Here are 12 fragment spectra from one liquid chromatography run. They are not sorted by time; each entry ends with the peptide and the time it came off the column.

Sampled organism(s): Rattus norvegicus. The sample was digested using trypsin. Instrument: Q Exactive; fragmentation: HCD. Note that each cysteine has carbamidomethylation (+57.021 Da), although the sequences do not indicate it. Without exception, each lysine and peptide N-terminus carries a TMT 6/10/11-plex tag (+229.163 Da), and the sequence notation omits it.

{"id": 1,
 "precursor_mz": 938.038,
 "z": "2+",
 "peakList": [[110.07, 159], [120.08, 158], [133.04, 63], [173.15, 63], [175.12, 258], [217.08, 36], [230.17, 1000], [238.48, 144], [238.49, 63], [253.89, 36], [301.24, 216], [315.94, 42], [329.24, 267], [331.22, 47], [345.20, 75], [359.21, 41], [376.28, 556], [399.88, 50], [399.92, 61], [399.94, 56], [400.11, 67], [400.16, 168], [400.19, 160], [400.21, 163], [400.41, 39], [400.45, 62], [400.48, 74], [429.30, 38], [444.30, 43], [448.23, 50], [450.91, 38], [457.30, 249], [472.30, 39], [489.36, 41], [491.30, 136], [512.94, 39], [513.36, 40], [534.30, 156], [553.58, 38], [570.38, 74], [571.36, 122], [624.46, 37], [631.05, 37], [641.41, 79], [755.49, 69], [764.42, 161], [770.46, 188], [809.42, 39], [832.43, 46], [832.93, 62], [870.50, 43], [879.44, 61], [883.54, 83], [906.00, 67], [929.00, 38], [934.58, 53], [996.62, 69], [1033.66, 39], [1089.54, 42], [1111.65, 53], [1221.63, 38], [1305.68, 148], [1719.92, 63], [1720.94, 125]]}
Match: VQLAELIDCLDK, 99%
Labelled peaks: 133.04: C(cam) immonium | 230.17: tag ion | 301.24: a1 | 329.24: b1 | 376.28: y1 | 429.30: a2 | 457.30: b2 | 491.30: y2 | 570.38: b3 | 641.41: b4 | 764.42: y4 | 770.46: b5 | 879.44: y5 | 883.54: b6 | 996.62: b7 | 1111.65: b8 | 1305.68: y9
tR = 60.1 min

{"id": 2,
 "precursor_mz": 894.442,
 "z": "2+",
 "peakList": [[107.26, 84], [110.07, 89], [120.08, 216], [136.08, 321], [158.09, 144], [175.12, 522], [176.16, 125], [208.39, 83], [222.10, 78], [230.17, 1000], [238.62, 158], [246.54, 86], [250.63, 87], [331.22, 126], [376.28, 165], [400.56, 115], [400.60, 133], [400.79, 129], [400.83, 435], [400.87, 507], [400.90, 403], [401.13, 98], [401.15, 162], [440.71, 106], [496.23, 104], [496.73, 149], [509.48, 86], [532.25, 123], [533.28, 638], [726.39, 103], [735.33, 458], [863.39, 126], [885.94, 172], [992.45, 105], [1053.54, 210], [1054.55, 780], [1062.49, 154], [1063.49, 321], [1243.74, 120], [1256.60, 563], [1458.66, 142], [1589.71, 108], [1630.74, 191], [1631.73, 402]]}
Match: TSDSDQQAYLFQR, 99%
Labelled peaks: 120.08: F immonium | 136.08: Y immonium | 158.09: y1-NH3 | 175.12: y1 | 230.17: tag ion | 331.22: b1 | 533.28: b3 | 726.39: y5 | 735.33: b5 | 863.39: b6 | 1053.54: y8 | 1062.49: b8
tR = 37.7 min

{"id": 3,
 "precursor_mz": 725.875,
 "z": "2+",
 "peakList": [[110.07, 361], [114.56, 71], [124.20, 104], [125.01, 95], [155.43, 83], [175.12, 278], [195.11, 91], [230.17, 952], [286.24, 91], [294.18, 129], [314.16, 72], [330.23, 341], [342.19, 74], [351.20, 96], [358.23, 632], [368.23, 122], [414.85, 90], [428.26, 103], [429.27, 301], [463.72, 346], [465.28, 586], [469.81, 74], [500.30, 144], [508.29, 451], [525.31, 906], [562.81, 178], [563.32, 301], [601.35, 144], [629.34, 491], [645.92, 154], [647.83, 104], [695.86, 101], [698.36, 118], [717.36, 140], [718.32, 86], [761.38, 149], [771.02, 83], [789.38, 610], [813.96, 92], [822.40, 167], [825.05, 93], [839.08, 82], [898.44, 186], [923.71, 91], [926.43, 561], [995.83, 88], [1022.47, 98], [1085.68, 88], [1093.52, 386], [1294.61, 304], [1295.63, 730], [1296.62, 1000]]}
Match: QAAECHPPVGR, 99%
Labelled peaks: 110.07: H immonium | 175.12: y1 | 195.11: internal PP | 230.17: tag ion | 294.18: internal PPV | 330.23: a1 | 351.20: internal PPVG | 358.23: b1 | 428.26: y4 | 429.27: b2 | 463.72: b6 2+ | 500.30: b3 | 508.29: y5-NH3 | 525.31: y5 | 601.35: a4 | 629.34: b4 | 717.36: precursor-NH3 2+ | 761.38: a5 | 789.38: b5 | 822.40: y7 | 898.44: a6 | 926.43: b6 | 1022.47: y9 | 1093.52: y10
tR = 17.3 min

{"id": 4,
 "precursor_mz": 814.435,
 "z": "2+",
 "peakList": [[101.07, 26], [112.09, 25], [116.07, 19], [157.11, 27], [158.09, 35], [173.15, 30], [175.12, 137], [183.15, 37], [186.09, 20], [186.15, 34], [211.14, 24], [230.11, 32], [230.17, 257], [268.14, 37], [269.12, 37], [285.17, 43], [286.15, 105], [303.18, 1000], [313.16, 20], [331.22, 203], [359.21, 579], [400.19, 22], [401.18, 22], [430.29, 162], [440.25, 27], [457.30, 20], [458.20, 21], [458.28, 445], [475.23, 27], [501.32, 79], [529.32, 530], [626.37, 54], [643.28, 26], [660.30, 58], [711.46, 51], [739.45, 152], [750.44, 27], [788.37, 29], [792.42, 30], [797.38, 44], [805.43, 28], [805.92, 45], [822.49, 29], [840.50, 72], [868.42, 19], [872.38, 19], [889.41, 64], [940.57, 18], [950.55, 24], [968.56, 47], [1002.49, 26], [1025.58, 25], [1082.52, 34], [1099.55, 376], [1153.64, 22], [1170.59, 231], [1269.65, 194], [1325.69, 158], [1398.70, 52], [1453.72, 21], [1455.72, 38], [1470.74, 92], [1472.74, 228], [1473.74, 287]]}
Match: EVAPITQGQGDQR, 99%
Labelled peaks: 101.07: Q immonium | 112.09: R-NH3 immonium | 157.11: y1-H2O | 158.09: y1-NH3 | 175.12: y1 | 183.15: internal PI-CO | 186.09: internal QG | 211.14: internal PI | 230.11: internal TQ | 230.17: tag ion | 285.17: y2-H2O | 286.15: y2-NH3 | 303.18: y2 | 331.22: a1 | 359.21: b1 | 400.19: y3-H2O | 401.18: y3-NH3 | 430.29: a2 | 440.25: internal PITQ | 458.20: y4-NH3 | 458.28: b2 | 475.23: y4 | 501.32: a3 | 529.32: b3 | 626.37: b4 | 643.28: y6-NH3 | 660.30: y6 | 711.46: a5 | 739.45: b5 | 788.37: y7 | 805.43: precursor-H2O 2+ | 805.92: precursor-NH3 2+ | 822.49: b6-H2O | 840.50: b6 | 872.38: y8-NH3 | 889.41: y8 | 940.57: a7 | 950.55: b7-H2O | 968.56: b7 | 1002.49: y9 | 1025.58: b8 | 1082.52: y10-NH3 | 1099.55: y10 | 1153.64: b9 | 1170.59: y11 | 1269.65: y12 | 1325.69: b11
tR = 28.3 min

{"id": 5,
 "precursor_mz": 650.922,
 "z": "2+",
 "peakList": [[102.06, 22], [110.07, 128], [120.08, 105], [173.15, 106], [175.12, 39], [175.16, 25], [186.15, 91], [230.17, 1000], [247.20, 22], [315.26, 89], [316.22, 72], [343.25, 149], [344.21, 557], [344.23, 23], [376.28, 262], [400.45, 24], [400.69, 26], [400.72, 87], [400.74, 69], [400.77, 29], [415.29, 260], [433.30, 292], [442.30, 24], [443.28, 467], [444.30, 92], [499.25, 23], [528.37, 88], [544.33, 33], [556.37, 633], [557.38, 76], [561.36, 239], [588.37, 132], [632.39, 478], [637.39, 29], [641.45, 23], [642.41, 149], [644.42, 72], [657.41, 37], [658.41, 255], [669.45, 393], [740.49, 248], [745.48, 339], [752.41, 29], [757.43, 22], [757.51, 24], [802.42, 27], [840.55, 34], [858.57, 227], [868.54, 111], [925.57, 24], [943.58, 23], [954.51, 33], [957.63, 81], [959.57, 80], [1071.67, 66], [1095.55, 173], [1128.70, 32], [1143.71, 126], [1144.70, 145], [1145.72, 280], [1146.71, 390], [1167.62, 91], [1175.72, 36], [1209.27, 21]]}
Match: NVLLAQGK, 99%
Labelled peaks: 230.17: tag ion | 316.22: a1 | 344.21: b1 | 376.28: y1 | 415.29: a2 | 433.30: y2 | 443.28: b2 | 528.37: a3 | 544.33: y3-NH3 | 556.37: b3 | 561.36: y3 | 632.39: y4 | 641.45: a4 | 642.41: precursor-NH3 2+ | 669.45: b4 | 740.49: b5 | 745.48: y5 | 840.55: a6 | 858.57: y6 | 868.54: b6 | 925.57: b7 | 957.63: y7
tR = 41.4 min

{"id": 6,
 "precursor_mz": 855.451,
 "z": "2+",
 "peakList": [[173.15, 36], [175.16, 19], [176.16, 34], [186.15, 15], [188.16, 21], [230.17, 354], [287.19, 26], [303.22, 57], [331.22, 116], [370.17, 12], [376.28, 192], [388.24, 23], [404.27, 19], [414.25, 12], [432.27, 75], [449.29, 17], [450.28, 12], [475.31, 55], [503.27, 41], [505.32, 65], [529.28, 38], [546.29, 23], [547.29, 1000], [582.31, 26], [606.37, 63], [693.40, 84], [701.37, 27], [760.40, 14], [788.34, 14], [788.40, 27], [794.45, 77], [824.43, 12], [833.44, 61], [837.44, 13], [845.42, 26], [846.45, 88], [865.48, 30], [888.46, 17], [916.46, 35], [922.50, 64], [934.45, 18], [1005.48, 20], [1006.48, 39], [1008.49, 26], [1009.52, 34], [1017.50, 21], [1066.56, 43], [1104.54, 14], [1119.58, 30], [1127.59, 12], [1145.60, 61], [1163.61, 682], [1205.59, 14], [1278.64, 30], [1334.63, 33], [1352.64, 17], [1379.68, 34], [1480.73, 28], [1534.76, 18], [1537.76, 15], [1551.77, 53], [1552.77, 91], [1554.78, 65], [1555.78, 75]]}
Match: TTDPGSGATSTEK, 99%
Labelled peaks: 230.17: tag ion | 303.22: a1 | 331.22: b1 | 370.17: internal PGSGA | 376.28: y1 | 404.27: a2 | 414.25: b2-H2O | 432.27: b2 | 505.32: y2 | 529.28: b3-H2O | 547.29: b3 | 582.31: y10 2+ | 606.37: y3 | 693.40: y4 | 701.37: b5 | 760.40: a6 | 788.40: b6 | 794.45: y5 | 845.42: b7 | 846.45: precursor-H2O 2+ | 865.48: y6 | 888.46: a8 | 916.46: b8 | 922.50: y7 | 1017.50: b9 | 1066.56: y9 | 1104.54: b10 | 1145.60: y10-H2O | 1163.61: y10 | 1205.59: b11 | 1278.64: y11 | 1334.63: b12 | 1379.68: y12
tR = 21.6 min

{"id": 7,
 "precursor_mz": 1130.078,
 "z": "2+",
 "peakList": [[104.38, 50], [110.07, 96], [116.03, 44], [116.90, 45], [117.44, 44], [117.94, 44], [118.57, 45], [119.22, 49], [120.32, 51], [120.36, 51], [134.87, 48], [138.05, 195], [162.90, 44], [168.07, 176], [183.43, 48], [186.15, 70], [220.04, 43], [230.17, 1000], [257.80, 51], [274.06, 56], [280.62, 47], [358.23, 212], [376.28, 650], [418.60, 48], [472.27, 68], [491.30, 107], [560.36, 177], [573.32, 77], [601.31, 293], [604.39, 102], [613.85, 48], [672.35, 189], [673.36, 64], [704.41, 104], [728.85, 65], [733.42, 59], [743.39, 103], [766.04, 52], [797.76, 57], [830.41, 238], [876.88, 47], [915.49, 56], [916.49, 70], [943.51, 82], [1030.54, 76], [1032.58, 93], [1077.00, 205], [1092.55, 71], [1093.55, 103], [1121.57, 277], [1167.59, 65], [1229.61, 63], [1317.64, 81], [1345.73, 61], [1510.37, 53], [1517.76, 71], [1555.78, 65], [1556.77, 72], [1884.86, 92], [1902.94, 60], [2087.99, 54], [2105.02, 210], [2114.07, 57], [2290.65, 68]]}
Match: QNEAASLSHCQAELDK, 99%
Labelled peaks: 110.07: H immonium | 230.17: tag ion | 358.23: b1 | 376.28: y1 | 472.27: b2 | 491.30: y2 | 573.32: a3 | 601.31: b3 | 604.39: y3 | 672.35: b4 | 733.42: y4 | 743.39: b5 | 830.41: b6 | 915.49: y6-NH3 | 943.51: b7 | 1030.54: b8 | 1092.55: y7 | 1167.59: b9 | 1229.61: y8
tR = 32.2 min

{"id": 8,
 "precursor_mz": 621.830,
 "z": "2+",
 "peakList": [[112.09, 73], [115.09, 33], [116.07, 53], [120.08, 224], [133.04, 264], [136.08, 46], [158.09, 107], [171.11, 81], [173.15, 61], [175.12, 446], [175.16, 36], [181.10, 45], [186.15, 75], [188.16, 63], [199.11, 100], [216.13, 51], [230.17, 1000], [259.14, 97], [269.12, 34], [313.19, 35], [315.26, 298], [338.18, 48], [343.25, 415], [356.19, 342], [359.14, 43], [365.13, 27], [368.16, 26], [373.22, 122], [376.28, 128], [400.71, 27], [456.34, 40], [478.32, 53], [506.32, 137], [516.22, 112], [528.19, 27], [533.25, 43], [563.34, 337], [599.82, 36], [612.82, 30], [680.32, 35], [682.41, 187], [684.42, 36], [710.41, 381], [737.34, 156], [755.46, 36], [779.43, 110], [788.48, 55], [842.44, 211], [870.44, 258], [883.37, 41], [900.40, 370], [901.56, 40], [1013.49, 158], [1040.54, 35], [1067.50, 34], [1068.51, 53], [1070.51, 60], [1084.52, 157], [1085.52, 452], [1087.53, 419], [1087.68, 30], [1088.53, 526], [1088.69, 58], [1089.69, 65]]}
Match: LYGFCPTR, 99%
Labelled peaks: 112.09: R-NH3 immonium | 120.08: F immonium | 133.04: C(cam) immonium | 136.08: Y immonium | 158.09: y1-NH3 | 171.11: internal PT-CO | 175.12: y1 | 181.10: internal PT-H2O | 199.11: internal PT | 230.17: tag ion | 259.14: y2-NH3 | 315.26: a1 | 343.25: b1 | 356.19: y3-NH3 | 359.14: internal CPT | 365.13: internal GFC | 368.16: internal YGF | 373.22: y3 | 478.32: a2 | 506.32: b2 | 516.22: y4-NH3 | 528.19: internal YGFC | 533.25: y4 | 563.34: b3 | 612.82: precursor-H2O 2+ | 680.32: y5 | 682.41: a4 | 710.41: b4 | 737.34: y6 | 842.44: a5 | 870.44: b5 | 883.37: y7-NH3 | 900.40: y7
Looks chimeric with: LINNAIK, 2+, precursor 622.41. Ions: 376.28: y1 | 456.34: b2 | 684.42: b4 | 755.46: b5 | 788.48: y5 | 901.56: y6
tR = 44.5 min

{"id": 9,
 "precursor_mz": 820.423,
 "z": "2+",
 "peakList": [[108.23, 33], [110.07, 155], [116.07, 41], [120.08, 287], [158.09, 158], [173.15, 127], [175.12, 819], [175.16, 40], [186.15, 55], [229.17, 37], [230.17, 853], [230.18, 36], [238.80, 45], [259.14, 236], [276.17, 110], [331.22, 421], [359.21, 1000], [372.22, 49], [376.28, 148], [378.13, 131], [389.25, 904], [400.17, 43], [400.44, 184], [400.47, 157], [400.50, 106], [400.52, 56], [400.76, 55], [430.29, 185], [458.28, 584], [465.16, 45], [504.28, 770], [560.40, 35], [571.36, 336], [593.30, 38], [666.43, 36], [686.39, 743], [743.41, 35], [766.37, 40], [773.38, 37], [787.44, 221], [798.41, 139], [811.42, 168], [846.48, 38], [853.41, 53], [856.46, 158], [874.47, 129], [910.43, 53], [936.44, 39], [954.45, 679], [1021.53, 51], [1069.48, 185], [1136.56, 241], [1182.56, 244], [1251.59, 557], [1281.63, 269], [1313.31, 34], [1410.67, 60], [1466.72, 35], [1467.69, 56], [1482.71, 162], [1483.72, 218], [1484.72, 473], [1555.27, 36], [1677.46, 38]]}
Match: EVLDTSFDDLTR, 99%
Labelled peaks: 120.08: F immonium | 158.09: y1-NH3 | 175.12: y1 | 230.17: tag ion | 259.14: y2-NH3 | 276.17: y2 | 331.22: a1 | 359.21: b1 | 372.22: y3-NH3 | 378.13: internal FDD | 389.25: y3 | 430.29: a2 | 458.28: b2 | 465.16: internal SFDD | 504.28: y4 | 571.36: b3 | 686.39: b4 | 766.37: y6 | 787.44: b5 | 811.42: precursor-H2O 2+ | 846.48: a6 | 853.41: y7 | 856.46: b6-H2O | 874.47: b6 | 936.44: y8-H2O | 954.45: y8 | 1021.53: b7 | 1069.48: y9 | 1136.56: b8 | 1182.56: y10 | 1251.59: b9 | 1281.63: y11
tR = 52.4 min

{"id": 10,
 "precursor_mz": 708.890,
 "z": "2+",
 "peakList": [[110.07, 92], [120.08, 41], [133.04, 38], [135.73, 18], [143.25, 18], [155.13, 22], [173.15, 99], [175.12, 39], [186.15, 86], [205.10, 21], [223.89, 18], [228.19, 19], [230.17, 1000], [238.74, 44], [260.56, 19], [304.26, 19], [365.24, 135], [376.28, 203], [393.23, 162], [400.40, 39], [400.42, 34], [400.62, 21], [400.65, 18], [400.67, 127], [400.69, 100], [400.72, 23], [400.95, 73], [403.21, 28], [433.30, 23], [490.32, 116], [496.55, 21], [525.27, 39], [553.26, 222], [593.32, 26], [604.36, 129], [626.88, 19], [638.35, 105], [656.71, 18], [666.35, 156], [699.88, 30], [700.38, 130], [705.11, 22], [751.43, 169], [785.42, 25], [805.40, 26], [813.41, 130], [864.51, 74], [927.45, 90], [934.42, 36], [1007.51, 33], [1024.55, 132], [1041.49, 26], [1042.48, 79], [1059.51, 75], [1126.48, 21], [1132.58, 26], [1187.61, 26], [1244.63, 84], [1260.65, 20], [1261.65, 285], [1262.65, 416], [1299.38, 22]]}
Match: YCLFNNK, 99%
Labelled peaks: 120.08: F immonium | 133.04: C(cam) immonium | 230.17: tag ion | 365.24: a1 | 376.28: y1 | 393.23: b1 | 490.32: y2 | 525.27: a2 | 553.26: b2 | 604.36: y3 | 638.35: a3 | 666.35: b3 | 699.88: precursor-H2O 2+ | 700.38: precursor-NH3 2+ | 751.43: y4 | 785.42: a4 | 813.41: b4 | 864.51: y5 | 927.45: b5 | 1007.51: y6-NH3 | 1024.55: y6 | 1041.49: b6
tR = 45.9 min

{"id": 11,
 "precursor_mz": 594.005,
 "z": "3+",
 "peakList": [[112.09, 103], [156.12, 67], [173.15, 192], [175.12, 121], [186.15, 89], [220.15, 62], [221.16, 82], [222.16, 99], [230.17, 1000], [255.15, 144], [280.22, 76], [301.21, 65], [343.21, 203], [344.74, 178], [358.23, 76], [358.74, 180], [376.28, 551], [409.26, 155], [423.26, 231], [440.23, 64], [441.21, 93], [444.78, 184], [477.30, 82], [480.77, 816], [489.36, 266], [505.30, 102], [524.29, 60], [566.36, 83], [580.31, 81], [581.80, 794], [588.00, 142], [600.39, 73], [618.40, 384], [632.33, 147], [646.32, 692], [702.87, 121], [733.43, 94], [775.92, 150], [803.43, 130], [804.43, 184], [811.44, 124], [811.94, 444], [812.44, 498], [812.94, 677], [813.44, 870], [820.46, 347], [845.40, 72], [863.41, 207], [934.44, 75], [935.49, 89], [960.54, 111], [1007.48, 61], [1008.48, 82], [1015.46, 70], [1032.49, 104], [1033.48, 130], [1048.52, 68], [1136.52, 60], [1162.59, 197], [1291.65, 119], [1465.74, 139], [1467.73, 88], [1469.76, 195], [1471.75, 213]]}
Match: KEEDSDEIK, 99%
Labelled peaks: 230.17: tag ion | 358.74: b2 2+ | 376.28: y1 | 423.26: b3 2+ | 480.77: b4 2+ | 489.36: y2 | 524.29: b5 2+ | 581.80: b6 2+ | 588.00: precursor-H2O 3+ | 600.39: y3-H2O | 618.40: y3 | 646.32: b7 2+ | 702.87: b8 2+ | 733.43: y4 | 803.43: y5-NH3 | 820.46: y5 | 935.49: y6 | 960.54: b4 | 1162.59: b6 | 1291.65: b7
tR = 26.8 min

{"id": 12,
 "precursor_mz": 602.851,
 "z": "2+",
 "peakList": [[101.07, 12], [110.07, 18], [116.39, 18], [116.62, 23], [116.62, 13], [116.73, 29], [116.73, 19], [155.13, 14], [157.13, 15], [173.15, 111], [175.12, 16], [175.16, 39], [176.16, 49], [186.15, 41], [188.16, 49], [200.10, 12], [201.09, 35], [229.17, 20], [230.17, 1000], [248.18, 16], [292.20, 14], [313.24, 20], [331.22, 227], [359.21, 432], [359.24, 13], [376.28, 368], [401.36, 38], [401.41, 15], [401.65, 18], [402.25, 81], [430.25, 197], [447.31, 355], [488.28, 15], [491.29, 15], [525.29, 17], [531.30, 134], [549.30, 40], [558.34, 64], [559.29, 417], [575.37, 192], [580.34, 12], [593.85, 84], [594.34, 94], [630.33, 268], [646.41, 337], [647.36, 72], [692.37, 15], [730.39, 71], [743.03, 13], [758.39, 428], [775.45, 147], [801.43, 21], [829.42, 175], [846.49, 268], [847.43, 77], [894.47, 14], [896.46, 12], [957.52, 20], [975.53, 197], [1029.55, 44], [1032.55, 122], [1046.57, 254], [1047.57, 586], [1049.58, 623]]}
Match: EAEAQAK, 99%
Labelled peaks: 101.07: Q immonium | 200.10: internal AQ | 201.09: internal AE | 230.17: tag ion | 331.22: a1 | 359.21: b1 | 376.28: y1 | 402.25: a2 | 430.25: b2 | 447.31: y2 | 531.30: a3 | 558.34: y3-NH3 | 559.29: b3 | 575.37: y3 | 593.85: precursor-H2O 2+ | 594.34: precursor-NH3 2+ | 630.33: b4 | 646.41: y4 | 730.39: a5 | 758.39: b5 | 775.45: y5 | 801.43: a6 | 829.42: b6 | 846.49: y6
tR = 19.0 min